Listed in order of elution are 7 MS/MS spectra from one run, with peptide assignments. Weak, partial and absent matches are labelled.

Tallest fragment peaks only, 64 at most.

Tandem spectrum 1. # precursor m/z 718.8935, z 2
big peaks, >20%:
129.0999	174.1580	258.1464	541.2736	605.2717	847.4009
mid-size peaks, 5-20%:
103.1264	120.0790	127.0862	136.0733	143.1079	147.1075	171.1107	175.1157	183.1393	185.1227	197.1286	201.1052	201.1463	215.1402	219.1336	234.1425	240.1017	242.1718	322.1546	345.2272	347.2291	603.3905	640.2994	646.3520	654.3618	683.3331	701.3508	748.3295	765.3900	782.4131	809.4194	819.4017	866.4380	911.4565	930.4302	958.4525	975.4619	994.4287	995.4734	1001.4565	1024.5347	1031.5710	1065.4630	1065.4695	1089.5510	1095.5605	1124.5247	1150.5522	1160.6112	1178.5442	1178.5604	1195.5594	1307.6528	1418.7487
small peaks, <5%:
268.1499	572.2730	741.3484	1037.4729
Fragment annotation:
m/z 234.1425: y2 +SK
m/z 347.2291: y3 +L
m/z 1031.5710: y9
m/z 1160.6112: y10 +E
m/z 1089.5510: b9
m/z 701.3508: b6-18
m/z 958.4525: b8-18
m/z 120.0790: imm(F)
Best match: KFESVQEQILSK as its M+1 isotope (prob. 75%)
Observed mass: 1435.772 Da (M+1 peak)

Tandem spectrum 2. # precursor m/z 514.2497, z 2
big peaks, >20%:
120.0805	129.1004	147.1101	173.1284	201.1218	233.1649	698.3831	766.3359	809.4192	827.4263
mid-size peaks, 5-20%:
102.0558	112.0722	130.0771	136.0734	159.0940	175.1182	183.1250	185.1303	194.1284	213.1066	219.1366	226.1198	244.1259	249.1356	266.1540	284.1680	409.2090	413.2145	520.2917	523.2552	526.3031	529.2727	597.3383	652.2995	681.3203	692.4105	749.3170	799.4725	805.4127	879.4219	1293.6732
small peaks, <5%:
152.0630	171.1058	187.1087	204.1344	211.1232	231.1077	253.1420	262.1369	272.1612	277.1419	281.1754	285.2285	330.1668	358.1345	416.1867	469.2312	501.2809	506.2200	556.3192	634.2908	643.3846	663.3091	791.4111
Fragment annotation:
m/z 147.1101: y1 +K
m/z 262.1369: y2 +D
m/z 409.2090: y3 +F
m/z 523.2552: y4 +N
m/z 652.2995: y5 +E
m/z 766.3359: y6 +N
m/z 879.4219: y7 +L
m/z 244.1259: y2-18
m/z 506.2200: y4-17
m/z 634.2908: y5-18
m/z 749.3170: y6-17
m/z 233.1649: a2
m/z 358.1345: internal NEN
m/z 102.0558: imm(E)
m/z 120.0805: imm(F)
Best match: FLNENFDK as its M+1 isotope (prob. 99%)
Observed mass: 1026.485 Da (M+1 peak)
Order taken from the database: none

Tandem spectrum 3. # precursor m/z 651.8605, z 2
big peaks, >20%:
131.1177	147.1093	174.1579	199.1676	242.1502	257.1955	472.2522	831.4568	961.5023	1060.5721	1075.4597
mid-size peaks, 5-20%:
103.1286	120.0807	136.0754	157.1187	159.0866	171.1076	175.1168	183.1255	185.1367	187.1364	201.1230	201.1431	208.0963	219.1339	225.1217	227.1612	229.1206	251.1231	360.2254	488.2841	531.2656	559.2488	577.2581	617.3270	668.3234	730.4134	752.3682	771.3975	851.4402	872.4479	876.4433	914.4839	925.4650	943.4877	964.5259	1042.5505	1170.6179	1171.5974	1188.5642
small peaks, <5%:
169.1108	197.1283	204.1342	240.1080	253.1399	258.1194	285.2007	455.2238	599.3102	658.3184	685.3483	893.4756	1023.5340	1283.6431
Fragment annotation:
m/z 360.2254: y3 +NVK
m/z 488.2841: y4 +Q
m/z 617.3270: y5 +E
m/z 730.4134: y6 +L
m/z 831.4568: y7 +T
m/z 242.1502: b2 +LQ
m/z 599.3102: y5-18
m/z 1042.5505: y9-17
m/z 225.1217: b2-17
Best match: LQVETLEQNVK as its M+2 isotope (prob. 99%)
Observed mass: 1301.706 Da (M+2 peak)
Order taken from the database: L1-Q2, V3-E4, N9-K11

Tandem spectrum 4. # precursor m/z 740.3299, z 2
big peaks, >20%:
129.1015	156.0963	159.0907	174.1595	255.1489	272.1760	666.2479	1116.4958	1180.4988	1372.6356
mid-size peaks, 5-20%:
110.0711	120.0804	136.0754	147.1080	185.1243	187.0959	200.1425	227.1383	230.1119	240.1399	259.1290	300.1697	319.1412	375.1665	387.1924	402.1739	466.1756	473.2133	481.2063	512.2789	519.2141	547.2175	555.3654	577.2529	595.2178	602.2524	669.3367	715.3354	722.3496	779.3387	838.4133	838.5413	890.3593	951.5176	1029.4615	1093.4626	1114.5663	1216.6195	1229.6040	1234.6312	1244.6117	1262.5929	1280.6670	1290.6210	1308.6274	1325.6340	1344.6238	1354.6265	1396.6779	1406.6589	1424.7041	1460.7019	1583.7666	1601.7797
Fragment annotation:
m/z 319.1412: y2 +YH
m/z 466.1756: y3 +M(+15.99)
m/z 595.2178: y4 +E
m/z 666.2479: y5 +A
m/z 779.3387: y6 +L
m/z 1093.4626: y9 +GEQ
m/z 1180.4988: y10 +S
m/z 300.1697: b2 +WL
m/z 402.1739: y3-64
m/z 602.2524: y5-64
m/z 1029.4615: y9-64
m/z 1116.4958: y10-64
m/z 272.1760: a2
m/z 110.0711: imm(H)
m/z 136.0754: imm(Y)
m/z 159.0907: imm(W)
Best match: WLSGEQLAEM(+15.99)YH (prob. 90%)
Precursor error: -3.2 ppm
Observed mass: 1478.645 Da
Order taken from the database: W1-L2, G4-Q6, Y11-H12

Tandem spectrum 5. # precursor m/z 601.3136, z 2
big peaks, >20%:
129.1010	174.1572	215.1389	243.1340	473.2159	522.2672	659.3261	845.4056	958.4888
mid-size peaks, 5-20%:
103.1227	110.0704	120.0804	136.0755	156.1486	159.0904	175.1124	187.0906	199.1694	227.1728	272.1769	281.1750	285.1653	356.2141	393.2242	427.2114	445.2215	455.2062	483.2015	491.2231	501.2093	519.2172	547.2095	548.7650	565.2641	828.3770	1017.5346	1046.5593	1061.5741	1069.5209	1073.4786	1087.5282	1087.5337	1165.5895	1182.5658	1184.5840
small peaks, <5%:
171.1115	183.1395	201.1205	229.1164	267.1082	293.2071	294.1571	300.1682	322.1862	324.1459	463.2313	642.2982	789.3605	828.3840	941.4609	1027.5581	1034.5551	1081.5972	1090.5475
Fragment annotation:
m/z 322.1862: y2 +FR
m/z 393.2242: y3 +A
m/z 522.2672: y4 +E
m/z 659.3261: y5 +H
m/z 845.4056: y6 +W
m/z 958.4888: y7 +L
m/z 1087.5337: y8 +E
m/z 243.1340: b2 +LE
m/z 356.2141: b3 +L
m/z 642.2982: y5-17
m/z 828.3770: y6-17
m/z 941.4609: y7-17
m/z 1069.5209: y8-18
m/z 215.1389: a2
m/z 267.1082: internal HE
m/z 272.1769: internal LW-28
m/z 300.1682: internal LW
m/z 324.1459: internal WH
m/z 110.0704: imm(H)
m/z 120.0804: imm(F)
m/z 159.0904: imm(W)
Best match: LELWHEAFR as its M+1 isotope (prob. 99%)
Observed mass: 1200.613 Da (M+1 peak)
Order taken from the database: F8-R9

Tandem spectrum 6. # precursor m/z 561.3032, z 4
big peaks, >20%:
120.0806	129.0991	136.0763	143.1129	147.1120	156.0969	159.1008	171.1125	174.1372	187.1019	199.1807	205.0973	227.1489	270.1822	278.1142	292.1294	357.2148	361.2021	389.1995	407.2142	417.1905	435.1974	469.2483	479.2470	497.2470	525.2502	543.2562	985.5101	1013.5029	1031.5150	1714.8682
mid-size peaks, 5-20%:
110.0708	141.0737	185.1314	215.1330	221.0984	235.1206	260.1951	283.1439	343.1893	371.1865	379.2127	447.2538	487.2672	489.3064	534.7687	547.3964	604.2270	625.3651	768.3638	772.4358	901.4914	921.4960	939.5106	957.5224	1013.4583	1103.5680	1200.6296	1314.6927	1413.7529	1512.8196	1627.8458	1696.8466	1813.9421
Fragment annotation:
m/z 147.1120: y1 +K
m/z 1200.6296: y10
m/z 1314.6927: y11 +N
m/z 1413.7529: y12 +V
m/z 1512.8196: y13 +V
m/z 1627.8458: y14 +D
m/z 1714.8682: y15 +S
m/z 1813.9421: y16 +V
m/z 1696.8466: y15-18
m/z 199.1807: a2
m/z 110.0708: imm(H)
m/z 120.0806: imm(F)
Best match: LINSVSDVVNHDKEIGNIFK as its M+1 isotope (prob. 75%)
Observed mass: 2241.184 Da (M+1 peak)

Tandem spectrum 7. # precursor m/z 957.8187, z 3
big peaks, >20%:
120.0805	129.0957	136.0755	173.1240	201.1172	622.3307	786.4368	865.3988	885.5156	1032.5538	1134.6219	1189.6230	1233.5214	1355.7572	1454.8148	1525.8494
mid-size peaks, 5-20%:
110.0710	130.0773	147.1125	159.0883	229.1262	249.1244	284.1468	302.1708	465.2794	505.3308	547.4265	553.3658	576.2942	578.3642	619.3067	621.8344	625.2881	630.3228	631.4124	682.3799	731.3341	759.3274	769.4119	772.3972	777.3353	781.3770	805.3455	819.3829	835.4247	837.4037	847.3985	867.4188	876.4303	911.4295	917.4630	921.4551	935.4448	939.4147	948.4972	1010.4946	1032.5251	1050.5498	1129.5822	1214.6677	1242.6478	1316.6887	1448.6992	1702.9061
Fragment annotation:
m/z 147.1125: y1 +K
m/z 1233.5214: y12
m/z 1050.5498: y20^2
m/z 1032.5251: b9
m/z 1129.5822: b10 +P
m/z 621.8344: b11^2 +I
m/z 1355.7572: b12 +I
m/z 1454.8148: b13 +V
m/z 1525.8494: b14 +A
m/z 110.0710: imm(H)
m/z 120.0805: imm(F)
m/z 622.3307: b11^2 13C
Best match: AHPSLEHFLPIIVALGAAEQN(+0.98)GDDVEK (prob. 60%)
Observed mass: 2870.434 Da

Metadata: Digestion protease: trypsin.